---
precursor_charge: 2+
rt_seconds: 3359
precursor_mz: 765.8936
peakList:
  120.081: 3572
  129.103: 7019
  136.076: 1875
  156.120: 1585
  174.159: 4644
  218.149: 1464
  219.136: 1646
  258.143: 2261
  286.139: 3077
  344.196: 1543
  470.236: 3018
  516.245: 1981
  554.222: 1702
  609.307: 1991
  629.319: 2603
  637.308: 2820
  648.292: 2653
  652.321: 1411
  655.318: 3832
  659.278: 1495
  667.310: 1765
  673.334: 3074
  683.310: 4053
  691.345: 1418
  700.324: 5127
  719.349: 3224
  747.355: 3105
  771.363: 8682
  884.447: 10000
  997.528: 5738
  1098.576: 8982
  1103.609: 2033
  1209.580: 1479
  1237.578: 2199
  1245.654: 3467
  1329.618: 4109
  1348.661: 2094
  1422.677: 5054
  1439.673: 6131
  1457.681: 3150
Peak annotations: Imm-F at 120.081, y1-H2O at 129.103, y2 at 218.149, a3 at 258.143, b3 at 286.139, y4 at 470.236, b5-H2O at 516.245, y6 at 700.324, y7 at 771.363, y8 at 884.447, y9 at 997.528, y10 at 1098.576, y11 at 1245.654
First choice: N[Deamidated]GIFTLLATEHDAK (confidence 95%)
PTMs: deamidation on N1 | Backbone bonds with an ion: 8 of 13

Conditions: The digest was prepared with trypsin.